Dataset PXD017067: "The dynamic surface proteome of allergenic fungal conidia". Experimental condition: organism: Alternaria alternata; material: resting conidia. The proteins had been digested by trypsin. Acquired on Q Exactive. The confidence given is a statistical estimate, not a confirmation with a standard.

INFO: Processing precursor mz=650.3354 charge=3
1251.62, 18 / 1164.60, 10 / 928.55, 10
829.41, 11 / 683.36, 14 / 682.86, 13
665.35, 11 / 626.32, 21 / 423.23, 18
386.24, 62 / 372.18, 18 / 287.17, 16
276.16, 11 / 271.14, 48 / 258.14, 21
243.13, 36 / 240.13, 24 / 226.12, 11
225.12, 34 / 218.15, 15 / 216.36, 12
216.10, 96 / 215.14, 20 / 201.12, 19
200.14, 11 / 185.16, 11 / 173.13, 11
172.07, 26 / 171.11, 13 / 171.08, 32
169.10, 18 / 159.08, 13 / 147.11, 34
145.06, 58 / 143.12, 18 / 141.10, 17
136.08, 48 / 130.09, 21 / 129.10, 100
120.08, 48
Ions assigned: y1 = 147.11; y2 = 276.16; y3 = 423.23; y5 = 665.35; y10 = 1164.60; y11 = 1251.62; y11^2+ = 626.32; y12^2+ = 682.86; b2 = 145.06; b3 = 216.10; y1-18 = 129.10; y1-17 = 130.09; y2-18 = 258.14; VNG internal = 271.14; Imm-F = 120.08; y12^2+ isotope = 683.36
Candidate: SGAVNGVLSGENAKEIFEK
Probability: 0.99
Monoisotopic mass: 1947.9902 Da
Mass error: -3.0 ppm
Matched intensity: 52%
Cleavages seen: 9 of 18
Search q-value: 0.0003
Measured neutral mass: 1947.984 Da
Residues whose order the peaks leave open: S1-G2, V4-V7, G10-K14, E15-I16